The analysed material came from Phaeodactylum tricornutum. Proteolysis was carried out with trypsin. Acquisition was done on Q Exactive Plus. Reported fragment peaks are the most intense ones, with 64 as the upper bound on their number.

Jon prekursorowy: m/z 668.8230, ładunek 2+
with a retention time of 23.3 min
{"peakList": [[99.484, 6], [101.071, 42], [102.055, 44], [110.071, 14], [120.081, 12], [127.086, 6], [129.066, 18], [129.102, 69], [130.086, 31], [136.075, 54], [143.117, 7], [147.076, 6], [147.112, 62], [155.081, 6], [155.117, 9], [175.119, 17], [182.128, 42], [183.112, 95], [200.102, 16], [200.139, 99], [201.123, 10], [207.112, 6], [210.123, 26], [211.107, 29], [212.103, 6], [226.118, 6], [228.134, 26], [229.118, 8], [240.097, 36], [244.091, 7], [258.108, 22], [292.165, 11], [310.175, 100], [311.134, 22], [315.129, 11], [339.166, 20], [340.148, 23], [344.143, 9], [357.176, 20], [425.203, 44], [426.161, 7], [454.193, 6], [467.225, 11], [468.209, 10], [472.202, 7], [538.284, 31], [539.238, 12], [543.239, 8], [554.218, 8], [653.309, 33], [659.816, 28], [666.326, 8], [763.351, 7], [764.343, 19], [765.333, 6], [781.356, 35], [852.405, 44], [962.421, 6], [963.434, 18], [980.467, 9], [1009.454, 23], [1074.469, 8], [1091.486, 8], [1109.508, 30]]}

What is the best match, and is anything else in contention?
  QVEQAQDIDYK (0.99)

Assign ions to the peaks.
310.175 -> y2, 200.139 -> a2, 129.102 -> y1-H2O, 147.112 -> y1, 136.075 -> imm Y, 102.055 -> imm E, 852.405 -> y7, 425.203 -> y3, 101.071 -> a1, 240.097 -> int(EQ-H2O), 653.309 -> y5, 538.284 -> y4, 130.086 -> y1-NH3, 1109.508 -> y9, 211.107 -> b2-NH3, 659.816 -> parent-H2O^2, 228.134 -> b2, 210.123 -> b2-H2O, 1009.454 -> b9-H2O, 340.148 -> b3-NH3, 258.108 -> int(EQ), 357.176 -> b3, 339.166 -> b3-H2O, 764.343 -> y6-NH3, 963.434 -> y8-NH3, 200.102 -> int(QA), 467.225 -> b4-H2O, 315.129 -> int(AQD), 292.165 -> y2-H2O, 201.123 -> int(VE-CO), 468.209 -> b4-NH3, 344.143 -> int(DID), 980.467 -> y8, 229.118 -> int(VE), 472.202 -> int(QDID), 244.091 -> int(QD)

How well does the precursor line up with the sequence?
We calculate m/z 668.8226, so the error is +0.6 ppm.

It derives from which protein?
Tr-type G domain-containing protein (PTTT1_LOCUS51965, A0A8J9X7A6), residues 5 to 15.

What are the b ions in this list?
b2 and b3.

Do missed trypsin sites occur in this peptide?
There are none.